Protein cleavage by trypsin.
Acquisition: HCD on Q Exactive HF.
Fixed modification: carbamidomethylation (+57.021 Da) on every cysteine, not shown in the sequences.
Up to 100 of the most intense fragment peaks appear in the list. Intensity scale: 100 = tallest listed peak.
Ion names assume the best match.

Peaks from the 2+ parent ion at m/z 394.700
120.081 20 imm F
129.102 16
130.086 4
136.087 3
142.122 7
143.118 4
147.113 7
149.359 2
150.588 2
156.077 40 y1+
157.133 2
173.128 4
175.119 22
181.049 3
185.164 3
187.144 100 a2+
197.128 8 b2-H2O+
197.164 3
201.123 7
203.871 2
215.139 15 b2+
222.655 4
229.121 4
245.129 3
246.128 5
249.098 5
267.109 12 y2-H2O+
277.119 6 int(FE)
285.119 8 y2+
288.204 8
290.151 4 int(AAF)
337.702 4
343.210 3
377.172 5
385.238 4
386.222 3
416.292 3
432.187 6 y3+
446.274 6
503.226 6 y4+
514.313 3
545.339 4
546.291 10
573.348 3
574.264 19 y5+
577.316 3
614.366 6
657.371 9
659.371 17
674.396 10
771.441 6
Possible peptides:
1. TIAAFEH - weak
2. TLAAFEH - weak